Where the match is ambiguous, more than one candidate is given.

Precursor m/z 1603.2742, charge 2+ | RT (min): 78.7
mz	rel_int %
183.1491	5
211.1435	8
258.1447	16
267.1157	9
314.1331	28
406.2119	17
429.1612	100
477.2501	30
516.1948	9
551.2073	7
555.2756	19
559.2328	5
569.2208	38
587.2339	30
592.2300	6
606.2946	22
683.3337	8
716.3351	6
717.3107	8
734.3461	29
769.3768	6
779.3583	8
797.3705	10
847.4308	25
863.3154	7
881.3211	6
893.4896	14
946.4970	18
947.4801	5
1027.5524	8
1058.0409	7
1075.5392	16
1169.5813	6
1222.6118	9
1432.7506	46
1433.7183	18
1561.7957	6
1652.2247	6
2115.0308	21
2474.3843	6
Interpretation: MYPTDDSAPLPAGTLDQPLFEVIQEAMQK
Assignment confidence: 90%
Calculated mass: 3204.5359 Da; Intensity explained: 72%; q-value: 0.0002; Organism: Homo sapiens; Precursor neutral mass: 3204.534 Da
Marked peaks:
429.1612: PTDD internal
1432.7506: y12
477.2501: y4
587.2339: PTDDSA internal
734.3461: y6
314.1331: PTD internal
847.4308: y7
606.2946: y5
555.2756: PAGTLD internal
946.4970: y8
406.2119: y3
258.1447: y2-17
1075.5392: y9
516.1948: PTDDS internal
1222.6118: y10
267.1157: a2
211.1435: PL internal
717.3107: y6-17
1058.0409: y19^2+
863.3154: b8-18
716.3351: y6-18
881.3211: b8
183.1491: PL-28 internal

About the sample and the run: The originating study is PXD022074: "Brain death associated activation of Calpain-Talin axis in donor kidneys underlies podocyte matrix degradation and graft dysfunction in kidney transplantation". The sample material stems from Homo sapiens. Biopsies homogenised in RIPA with inhibitors; pools of five per outcome separated by SDS-PAGE, lanes cut into horizontal slices, in-gel reduction, alkylation and trypsin digestion; nano-UHPLC-MS/MS on Q Exactive HF, label-free. Sample conditions: run type: fraction series; material: kidney cortex biopsy, pooled; fraction: gel slice 05. Proteolysis was carried out with trypsin. Instrument for these spectra: Q Exactive HF.